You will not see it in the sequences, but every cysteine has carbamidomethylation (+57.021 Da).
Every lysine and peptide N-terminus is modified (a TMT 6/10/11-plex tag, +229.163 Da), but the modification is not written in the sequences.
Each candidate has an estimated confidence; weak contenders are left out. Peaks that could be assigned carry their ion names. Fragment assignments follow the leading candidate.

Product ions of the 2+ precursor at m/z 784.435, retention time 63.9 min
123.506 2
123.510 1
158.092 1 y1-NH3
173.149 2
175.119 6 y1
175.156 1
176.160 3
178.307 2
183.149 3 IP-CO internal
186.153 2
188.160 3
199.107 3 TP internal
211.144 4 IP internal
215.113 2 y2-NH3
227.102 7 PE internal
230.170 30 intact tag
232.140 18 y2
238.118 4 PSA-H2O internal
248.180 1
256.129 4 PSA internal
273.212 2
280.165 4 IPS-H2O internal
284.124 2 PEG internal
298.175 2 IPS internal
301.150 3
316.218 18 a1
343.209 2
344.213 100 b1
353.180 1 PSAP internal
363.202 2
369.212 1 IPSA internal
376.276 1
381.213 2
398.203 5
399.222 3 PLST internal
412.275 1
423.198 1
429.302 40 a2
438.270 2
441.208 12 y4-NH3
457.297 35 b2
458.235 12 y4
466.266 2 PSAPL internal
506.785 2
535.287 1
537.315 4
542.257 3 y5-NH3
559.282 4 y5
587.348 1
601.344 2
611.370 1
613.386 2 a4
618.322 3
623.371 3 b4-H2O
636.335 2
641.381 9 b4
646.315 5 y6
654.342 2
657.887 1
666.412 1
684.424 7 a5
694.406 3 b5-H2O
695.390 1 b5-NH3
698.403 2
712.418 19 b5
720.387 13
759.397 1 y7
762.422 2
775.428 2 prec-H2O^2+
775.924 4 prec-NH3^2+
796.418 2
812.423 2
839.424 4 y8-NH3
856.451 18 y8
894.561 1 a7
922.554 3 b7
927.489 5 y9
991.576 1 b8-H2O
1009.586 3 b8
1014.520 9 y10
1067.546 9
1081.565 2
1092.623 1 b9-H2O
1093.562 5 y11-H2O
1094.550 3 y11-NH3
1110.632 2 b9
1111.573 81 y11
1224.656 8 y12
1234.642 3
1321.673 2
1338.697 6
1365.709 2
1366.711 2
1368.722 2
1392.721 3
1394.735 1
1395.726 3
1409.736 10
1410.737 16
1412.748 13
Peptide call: NIPSAPLSTPEGR
Conf.: confident, 99%
Explained intensity: 77% | Source protein: Sucrase-isomaltase, intestinal (Mgam, A0A571BF69) | Location: 1043-1055 | Species: Mus musculus | Observed mass: 1566.855 Da | Termini: one end was not made by the enzyme

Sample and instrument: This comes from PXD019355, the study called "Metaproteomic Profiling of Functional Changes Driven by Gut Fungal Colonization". Organism: Mus musculus. Experimental condition: material: jejunal tissue. The digestion used trypsin. Instrument = Orbitrap Fusion Lumos; fragmentation = HCD.